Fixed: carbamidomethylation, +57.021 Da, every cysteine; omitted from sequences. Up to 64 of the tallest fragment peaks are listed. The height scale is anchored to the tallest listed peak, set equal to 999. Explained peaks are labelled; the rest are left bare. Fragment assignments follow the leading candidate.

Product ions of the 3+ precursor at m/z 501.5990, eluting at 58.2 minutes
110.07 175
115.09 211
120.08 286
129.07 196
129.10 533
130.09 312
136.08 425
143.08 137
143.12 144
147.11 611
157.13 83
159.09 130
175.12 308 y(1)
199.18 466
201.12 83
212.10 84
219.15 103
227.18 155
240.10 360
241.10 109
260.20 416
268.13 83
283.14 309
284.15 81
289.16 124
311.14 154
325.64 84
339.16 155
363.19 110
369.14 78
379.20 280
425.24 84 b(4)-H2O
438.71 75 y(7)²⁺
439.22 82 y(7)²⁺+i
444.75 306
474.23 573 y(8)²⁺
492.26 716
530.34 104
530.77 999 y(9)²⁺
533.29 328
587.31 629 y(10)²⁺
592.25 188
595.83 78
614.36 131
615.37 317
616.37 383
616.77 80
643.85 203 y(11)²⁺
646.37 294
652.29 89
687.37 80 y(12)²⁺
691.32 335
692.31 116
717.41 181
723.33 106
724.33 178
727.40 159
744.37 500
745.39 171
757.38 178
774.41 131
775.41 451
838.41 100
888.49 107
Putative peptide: ESIILAAREESER
Match confidence: 99%
Modifications: none
Elemental formula: C62H107N19O24
Calculated mass: 1501.7736 Da
Intensity explained: 20%
Backbone bonds with an ion: 7 of 12
Organism: Bacillus atrophaeus
Precursor neutral mass: 1501.775 Da

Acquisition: The origin of the sample is Bacillus atrophaeus ATCC 9372. Sample conditions: strain: ATCC 9372; material: spores; extract: SDS-PAGE single band, trypsin digest. The enzyme used for digestion was trypsin. The experiment used Q Exactive HF as its mass spectrometer.